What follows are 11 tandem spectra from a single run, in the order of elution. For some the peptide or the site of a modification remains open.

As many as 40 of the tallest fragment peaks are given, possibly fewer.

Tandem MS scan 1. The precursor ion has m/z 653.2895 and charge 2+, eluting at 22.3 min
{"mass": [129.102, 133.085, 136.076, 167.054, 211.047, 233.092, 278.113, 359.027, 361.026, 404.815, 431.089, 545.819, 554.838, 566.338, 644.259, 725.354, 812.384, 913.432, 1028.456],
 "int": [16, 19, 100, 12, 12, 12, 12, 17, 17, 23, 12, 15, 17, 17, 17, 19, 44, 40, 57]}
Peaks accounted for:
- Imm-Y, 136.08
- b2, 278.11
- y6, 725.35
- y7, 812.38
- y8, 913.43
- y9, 1028.46
Peptide: YNDTSFQTSSR
Reliability: probable
Also possible: none in contention
Modifications: none; Order not shown by the fragments: Y1-N2, F6-R11

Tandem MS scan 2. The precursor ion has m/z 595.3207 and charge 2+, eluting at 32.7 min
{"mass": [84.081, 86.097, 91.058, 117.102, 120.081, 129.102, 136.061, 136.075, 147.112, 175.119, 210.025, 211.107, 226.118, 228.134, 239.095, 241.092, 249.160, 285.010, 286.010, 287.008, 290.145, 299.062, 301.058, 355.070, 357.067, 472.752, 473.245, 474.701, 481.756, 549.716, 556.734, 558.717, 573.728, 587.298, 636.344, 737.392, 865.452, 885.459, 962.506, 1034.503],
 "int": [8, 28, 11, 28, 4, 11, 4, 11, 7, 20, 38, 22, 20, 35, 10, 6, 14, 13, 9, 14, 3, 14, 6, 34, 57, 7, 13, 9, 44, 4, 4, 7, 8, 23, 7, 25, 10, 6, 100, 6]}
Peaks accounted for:
- Imm-L/I, 86.10
- Imm-F, 120.08
- y1, 175.12
- b2-NH3, 211.11
- internal QP, 226.12
- b2, 228.13
- y8-H2O^2, 472.75
- y8-NH3^2, 473.25
- y8^2, 481.76
- y5, 636.34
- y6, 737.39
- y7, 865.45
- y8, 962.51
Peptide: VQPQTSNIFR
Reliability: confident
Also possible: none in contention
Modifications: none; Order not shown by the fragments: V1-Q2, S6-F9

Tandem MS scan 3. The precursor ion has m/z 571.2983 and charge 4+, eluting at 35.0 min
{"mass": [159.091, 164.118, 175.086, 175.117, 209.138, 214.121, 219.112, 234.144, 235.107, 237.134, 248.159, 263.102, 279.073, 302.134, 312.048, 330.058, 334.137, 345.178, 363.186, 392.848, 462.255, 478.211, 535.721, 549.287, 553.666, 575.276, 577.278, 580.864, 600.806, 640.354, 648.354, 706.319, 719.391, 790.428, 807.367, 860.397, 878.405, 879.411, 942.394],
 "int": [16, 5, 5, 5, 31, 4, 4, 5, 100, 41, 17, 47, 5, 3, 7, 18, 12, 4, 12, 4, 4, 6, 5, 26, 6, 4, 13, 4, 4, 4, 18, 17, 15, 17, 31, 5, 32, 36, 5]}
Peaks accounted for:
- Imm-W, 159.09
- a2, 209.14
- b2, 237.13
- y2, 248.16
- internal SVD, 302.13
- y3-H2O, 345.18
- y3, 363.19
- y4, 462.26
- y5, 549.29
- y6, 648.35
- y7, 719.39
- y8, 790.43
Peptide: HVPSKPVSNTTSWAAAVSVDTK
Reliability: probable
Also possible: none in contention
Modifications: none; Order not shown by the fragments: H1-V2, P3-A14, T21-K22

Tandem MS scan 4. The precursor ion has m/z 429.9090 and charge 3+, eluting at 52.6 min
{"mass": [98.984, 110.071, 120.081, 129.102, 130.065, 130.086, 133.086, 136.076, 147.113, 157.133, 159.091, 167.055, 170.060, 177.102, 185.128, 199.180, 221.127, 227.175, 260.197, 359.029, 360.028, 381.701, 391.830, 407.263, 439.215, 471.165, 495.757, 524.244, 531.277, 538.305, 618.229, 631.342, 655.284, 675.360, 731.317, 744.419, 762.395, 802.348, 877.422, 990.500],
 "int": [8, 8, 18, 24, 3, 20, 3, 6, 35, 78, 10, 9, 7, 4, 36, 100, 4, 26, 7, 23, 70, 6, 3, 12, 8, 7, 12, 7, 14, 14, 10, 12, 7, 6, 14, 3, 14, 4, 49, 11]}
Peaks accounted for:
- y1-H2O, 129.10
- y1-NH3, 130.09
- y1, 147.11
- a2, 199.18
- b2, 227.18
- y9^2, 495.76
- y10^2, 531.28
- y9, 990.50
Peptide: ILAERMIADGAK
Reliability: probable
Also possible: none in contention
Modifications: none; Order not shown by the fragments: E4-A11

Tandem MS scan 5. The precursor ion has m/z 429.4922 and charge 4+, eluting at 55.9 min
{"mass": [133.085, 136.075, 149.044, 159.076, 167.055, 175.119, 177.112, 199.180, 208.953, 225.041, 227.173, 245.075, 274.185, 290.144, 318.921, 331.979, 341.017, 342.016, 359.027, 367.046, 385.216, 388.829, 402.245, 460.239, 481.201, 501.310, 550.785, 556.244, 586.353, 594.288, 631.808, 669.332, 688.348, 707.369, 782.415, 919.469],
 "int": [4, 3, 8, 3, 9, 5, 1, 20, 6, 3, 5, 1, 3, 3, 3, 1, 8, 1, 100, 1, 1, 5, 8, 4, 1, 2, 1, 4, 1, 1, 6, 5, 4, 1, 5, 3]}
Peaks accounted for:
- y1, 175.12
- a2, 199.18
- b2, 227.17
- y2, 290.14
- y7^2, 460.24
- internal DEVH, 481.20
- y4, 556.24
- y10^2, 631.81
- y5, 669.33
- y11^2, 688.35
- y6, 782.42
- y7, 919.47
Peptide: LLIIDEVHLLHEDR
Reliability: confident
Also possible: none in contention
Modifications: none; Order not shown by the fragments: D5-V7, H11-E12

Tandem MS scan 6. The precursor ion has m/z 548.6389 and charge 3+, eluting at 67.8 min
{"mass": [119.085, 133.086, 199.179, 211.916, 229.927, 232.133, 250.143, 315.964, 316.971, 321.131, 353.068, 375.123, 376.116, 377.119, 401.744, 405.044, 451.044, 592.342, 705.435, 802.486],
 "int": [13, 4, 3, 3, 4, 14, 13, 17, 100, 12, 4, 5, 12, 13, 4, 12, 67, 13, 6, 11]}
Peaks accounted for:
- a2, 199.18
- y7^2, 401.74
- y5, 592.34
- y6, 705.44
- y7, 802.49
Peptide: IIINSDDAPIANFLK
Reliability: possible
Also possible: none in contention

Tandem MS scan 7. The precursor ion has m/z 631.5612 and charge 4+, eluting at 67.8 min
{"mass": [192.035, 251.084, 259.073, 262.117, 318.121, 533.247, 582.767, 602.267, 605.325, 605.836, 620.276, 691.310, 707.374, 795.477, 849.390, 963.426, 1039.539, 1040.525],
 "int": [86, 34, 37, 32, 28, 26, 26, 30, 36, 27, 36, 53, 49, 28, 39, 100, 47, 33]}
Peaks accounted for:
- internal NF, 262.12
- b4, 533.25
- b5-H2O, 602.27
- y11^2, 605.33
- b5, 620.28
- b6, 691.31
- y13^2, 707.37
- y7, 795.48
- b8, 849.39
- b9, 963.43
- y9, 1039.54
Peptide: DRNFSATGNFGFGIDEHIDLGIK
Reliability: probable
Also possible: none in contention
Modifications: none; Order not shown by the fragments: D1-F4, T7-G8, G11-F12, G13-I14, D15-E16, H17-K23

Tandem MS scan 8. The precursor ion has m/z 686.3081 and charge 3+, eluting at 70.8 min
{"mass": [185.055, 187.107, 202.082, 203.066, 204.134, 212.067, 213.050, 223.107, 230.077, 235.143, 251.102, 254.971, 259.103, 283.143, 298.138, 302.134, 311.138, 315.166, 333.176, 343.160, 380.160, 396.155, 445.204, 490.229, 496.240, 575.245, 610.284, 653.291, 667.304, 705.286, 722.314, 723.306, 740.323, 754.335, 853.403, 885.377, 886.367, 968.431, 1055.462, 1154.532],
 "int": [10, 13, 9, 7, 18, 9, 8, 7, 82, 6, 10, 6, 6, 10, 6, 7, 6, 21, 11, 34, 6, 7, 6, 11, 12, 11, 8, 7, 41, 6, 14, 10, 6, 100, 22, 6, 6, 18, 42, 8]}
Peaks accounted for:
- internal SD-H2O, 185.06
- y2-NH3, 187.11
- a2, 202.08
- internal SD, 203.07
- y2, 204.13
- b2-H2O, 212.07
- b2-NH3, 213.05
- internal YS-CO, 223.11
- b2, 230.08
- internal YS, 251.10
- internal SGN, 259.10
- internal FY-CO, 283.14
- internal VSD, 302.13
- internal FY, 311.14
- a3, 315.17
- y3, 333.18
- b3, 343.16
- b4, 490.23
- y4, 496.24
- y5, 610.28
- b5, 653.29
- y6, 667.30
- b6-H2O, 722.31
- b6, 740.32
- y7, 754.34
- y8, 853.40
- b7-H2O, 885.38
- b7-NH3, 886.37
- y9, 968.43
- y10, 1055.46
- y11, 1154.53
Peptide: DNIFYSYVSDVSGNYEGK
Reliability: confident
Also possible: none in contention
Modifications: none; Order not shown by the fragments: D1-N2, G17-K18

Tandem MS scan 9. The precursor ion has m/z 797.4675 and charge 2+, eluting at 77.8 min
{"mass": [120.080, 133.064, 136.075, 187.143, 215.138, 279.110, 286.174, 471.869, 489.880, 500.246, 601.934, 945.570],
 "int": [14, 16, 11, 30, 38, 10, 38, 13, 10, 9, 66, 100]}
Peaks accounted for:
- Imm-F, 120.08
- Imm-Y, 136.08
- a2, 187.14
- b2, 215.14
- b3, 286.17
- y8, 945.57
Peptide: TLAYSIPIVQTLFK
Reliability: possible
Also possible: none in contention

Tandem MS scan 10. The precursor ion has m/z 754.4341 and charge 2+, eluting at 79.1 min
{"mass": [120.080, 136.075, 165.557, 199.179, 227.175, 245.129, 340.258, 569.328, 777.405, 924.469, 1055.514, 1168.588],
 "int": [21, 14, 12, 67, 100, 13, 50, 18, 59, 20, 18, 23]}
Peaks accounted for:
- Imm-F, 120.08
- Imm-Y, 136.08
- a2, 199.18
- b2, 227.18
- internal IM, 245.13
- b3, 340.26
- y6, 777.41
- y7, 924.47
- y8, 1055.51
- y9, 1168.59
Peptide: ILLIMFPLEYQK
Reliability: probable
Also possible: none in contention
Modifications: none; Order not shown by the fragments: P7-K12

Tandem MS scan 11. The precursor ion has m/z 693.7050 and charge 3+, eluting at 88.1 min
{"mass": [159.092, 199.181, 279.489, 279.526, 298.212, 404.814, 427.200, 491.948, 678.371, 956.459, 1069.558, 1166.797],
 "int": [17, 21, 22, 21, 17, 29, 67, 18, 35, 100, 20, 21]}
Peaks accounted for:
- Imm-W, 159.09
- a2, 199.18
- b3, 298.21
- y5, 678.37
- y7, 956.46
- y8, 1069.56
Peptide: ILALGGNSGNIIYDWFIGR
Reliability: possible
Also possible: none in contention

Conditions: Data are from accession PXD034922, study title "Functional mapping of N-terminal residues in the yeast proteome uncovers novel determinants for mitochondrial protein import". The sample was sourced from Saccharomyces cerevisiae. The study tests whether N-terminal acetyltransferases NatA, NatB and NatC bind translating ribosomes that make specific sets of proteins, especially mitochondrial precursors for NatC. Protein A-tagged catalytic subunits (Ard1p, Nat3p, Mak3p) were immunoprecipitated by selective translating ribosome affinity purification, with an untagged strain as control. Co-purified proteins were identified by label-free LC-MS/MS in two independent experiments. Conditions of this sample: strain: BY4741; material: cells; genotype: ARD1-protein A tagged; treatment: bait Ard1p (NatA); extract: IgG affinity purification of translating ribosomes (sel-TRAP). Protease: trypsin. Setup: Q Exactive, HCD.